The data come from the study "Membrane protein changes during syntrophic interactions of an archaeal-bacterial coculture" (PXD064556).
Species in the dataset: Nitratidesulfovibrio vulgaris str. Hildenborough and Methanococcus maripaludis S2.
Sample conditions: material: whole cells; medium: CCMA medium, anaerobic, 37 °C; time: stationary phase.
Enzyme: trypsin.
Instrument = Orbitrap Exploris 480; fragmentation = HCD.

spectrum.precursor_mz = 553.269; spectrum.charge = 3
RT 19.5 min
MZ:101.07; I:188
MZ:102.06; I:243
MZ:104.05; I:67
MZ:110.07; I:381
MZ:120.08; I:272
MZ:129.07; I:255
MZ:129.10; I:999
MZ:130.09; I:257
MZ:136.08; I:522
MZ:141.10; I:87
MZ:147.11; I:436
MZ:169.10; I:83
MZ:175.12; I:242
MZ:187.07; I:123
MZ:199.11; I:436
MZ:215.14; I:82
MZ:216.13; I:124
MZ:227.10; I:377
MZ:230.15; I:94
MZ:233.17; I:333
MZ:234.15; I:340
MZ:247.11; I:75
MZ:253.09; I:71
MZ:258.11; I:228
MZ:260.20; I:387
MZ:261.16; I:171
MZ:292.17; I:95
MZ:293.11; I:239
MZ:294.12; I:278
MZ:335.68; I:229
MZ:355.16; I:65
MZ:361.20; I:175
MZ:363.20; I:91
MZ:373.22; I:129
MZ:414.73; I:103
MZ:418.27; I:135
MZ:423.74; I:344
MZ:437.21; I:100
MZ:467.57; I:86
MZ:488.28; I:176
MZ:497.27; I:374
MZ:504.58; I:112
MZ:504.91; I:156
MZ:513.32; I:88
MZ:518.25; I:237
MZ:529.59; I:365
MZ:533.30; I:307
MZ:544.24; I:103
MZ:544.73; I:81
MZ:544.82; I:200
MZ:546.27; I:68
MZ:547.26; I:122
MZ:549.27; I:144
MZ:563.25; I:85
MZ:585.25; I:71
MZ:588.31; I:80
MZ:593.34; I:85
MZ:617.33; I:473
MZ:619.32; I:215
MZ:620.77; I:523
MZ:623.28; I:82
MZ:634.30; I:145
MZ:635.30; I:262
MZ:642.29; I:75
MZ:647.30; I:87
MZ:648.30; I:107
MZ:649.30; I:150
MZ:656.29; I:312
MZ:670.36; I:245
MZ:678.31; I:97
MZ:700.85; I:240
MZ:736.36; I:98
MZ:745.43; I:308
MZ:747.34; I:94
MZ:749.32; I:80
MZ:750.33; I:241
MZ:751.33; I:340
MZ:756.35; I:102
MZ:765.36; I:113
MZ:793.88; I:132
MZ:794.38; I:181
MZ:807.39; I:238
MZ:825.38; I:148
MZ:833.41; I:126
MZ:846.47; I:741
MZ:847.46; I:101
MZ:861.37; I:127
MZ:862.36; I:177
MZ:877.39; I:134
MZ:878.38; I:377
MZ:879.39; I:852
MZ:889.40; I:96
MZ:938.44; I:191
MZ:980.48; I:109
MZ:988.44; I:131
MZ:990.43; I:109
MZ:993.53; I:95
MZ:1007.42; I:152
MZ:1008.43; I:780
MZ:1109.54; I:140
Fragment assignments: 147.11 is y1 +K, 234.15 is y2 +S, 418.27 is y4 +AI, 533.30 is y5 +D, 670.36 is y6 +H, 335.68 is y6 2+, 833.41 is y7 +Y, 980.48 is y8 +F, 1109.54 is y9 +E, 619.32 is y10 2+ +K, 700.85 is y11 2+ +Y, 467.57 is y11 3+, 765.36 is y12 2+ +E, 793.88 is y13 2+ +G, 529.59 is y13 3+, 129.07 is b2 +AG, 258.11 is b3 +E, 549.27 is b5 +YK, 678.31 is b6 +E, 825.38 is b7 +F, 988.44 is b8 +Y, 563.25 is b9 2+ +H, 620.77 is b10 2+ +D, 656.29 is b11 2+ +A, 756.35 is b13 2+ +IS, 129.10 is y1-H2O, 130.09 is y1-NH3, 216.13 is y2-H2O, 546.27 is y9-H2O 2+, 747.34 is b13-H2O 2+, 101.07 is a2, 547.26 is prec-H2O 3+, 102.06 is E immonium, 110.07 is H immonium, 120.08 is F immonium, 136.08 is Y immonium, 794.38 is y13 2+ M+1
Best hit: AGEYKEFYHDAISK - confident, 99%
Modifications: none; Formula: C76H108N18O24; Calculated mass: 1656.7784 Da; Matched intensity: 41%; Cleavages seen: 13 of 13; Protein: Uncharacterized protein (MMP0182, Q6M0T6); Organism: Methanococcus maripaludis; Neutral mass: 1656.785 Da; Stretches of unproven order: none
Probable co-eluting peptide: APMAIMESEK, charge 2, m/z 553.77; its peaks: 169.10 is b2, 623.28 is y5, 736.36 is y6, 807.39 is y7, 938.44 is y8